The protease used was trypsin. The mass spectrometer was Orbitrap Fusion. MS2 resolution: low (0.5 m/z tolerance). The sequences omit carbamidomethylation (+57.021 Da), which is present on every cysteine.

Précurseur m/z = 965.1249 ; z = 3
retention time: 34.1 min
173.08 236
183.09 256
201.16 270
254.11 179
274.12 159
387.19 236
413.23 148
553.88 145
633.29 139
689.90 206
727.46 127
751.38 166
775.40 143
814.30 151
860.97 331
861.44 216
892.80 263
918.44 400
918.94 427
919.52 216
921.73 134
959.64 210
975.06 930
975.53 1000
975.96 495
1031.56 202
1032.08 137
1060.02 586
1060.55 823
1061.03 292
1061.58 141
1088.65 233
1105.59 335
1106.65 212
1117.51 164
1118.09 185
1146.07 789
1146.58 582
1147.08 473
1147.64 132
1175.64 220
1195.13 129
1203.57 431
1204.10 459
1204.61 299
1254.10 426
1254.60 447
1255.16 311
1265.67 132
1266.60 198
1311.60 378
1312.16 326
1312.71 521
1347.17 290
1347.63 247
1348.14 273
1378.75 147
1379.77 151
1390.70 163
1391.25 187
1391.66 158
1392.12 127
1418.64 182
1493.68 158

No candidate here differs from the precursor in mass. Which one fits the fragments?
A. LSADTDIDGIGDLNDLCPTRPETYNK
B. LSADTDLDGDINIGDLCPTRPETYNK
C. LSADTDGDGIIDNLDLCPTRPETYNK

C, peptide LSADTDGDGIIDNLDLCPTRPETYNK.

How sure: firm, 99%
Peaks accounted for: 751.38 y6, 1105.59 y9, 1265.67 y10, 633.29 y10^2, 1378.75 y11, 689.90 y11^2, 1493.68 y12, 860.97 y14^2, 918.44 y15^2, 975.06 y16^2, 1031.56 y17^2, 1060.02 y18^2, 1117.51 y19^2, 1146.07 y20^2, 1203.57 y21^2, 1254.10 y22^2, 1311.60 y23^2, 1347.17 y24^2, 1390.70 y25^2, 201.16 b2, 387.19 b4, 775.40 b8, 183.09 b2-H2O, 254.11 b3-H2O, 814.30 b9-H2O, 173.08 a2, 1106.65 y9 M+1, 1379.77 y11 M+1